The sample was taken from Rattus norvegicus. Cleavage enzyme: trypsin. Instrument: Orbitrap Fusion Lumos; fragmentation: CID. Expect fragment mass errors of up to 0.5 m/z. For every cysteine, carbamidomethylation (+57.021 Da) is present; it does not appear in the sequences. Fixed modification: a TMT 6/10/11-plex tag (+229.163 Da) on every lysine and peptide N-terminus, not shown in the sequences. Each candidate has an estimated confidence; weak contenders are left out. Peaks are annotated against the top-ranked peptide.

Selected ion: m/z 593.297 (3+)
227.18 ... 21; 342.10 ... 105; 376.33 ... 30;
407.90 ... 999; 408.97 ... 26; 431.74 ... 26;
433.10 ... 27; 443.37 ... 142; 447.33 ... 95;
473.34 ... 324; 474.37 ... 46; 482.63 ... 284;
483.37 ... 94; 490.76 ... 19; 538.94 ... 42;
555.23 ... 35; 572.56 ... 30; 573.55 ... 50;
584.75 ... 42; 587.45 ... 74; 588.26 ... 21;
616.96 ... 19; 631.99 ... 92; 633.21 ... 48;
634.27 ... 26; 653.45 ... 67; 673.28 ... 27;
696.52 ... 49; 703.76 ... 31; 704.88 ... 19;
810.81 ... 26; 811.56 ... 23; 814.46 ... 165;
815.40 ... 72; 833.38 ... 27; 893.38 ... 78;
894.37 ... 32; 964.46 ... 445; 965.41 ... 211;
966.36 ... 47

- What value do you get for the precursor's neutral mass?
  That works out to 1776.869 Da: (m/z − 1.00728) × 3.

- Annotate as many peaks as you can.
  m/z 376.33: y_1
m/z 407.90: y_5^2+
m/z 443.37: y_6^2+
m/z 447.33: b_2 or b_6^2+
m/z 473.34: y_2
m/z 474.37: y_2 13C
m/z 482.63: b_7^2+
m/z 573.55: y_8^2+
m/z 653.45: b_10^2+
m/z 814.46: y_5
m/z 815.40: y_5 13C
m/z 893.38: b_6
m/z 894.37: b_6 13C
m/z 964.46: b_7
m/z 965.41: b_7 13C

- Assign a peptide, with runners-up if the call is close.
  CGGEPYAPEDPK, secure, 99%

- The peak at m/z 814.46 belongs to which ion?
  m/z: 814.46 | Ion: y_5 | Description: the last 5 residues (PEDPK), charge 1+

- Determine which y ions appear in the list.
  y1, y2, y5, y6 and y8.

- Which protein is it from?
  4-trimethylaminobutyraldehyde dehydrogenase (Aldh9a1, Q9JLJ3), residues 355 to 366.

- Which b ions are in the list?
  b6, b7 and b10.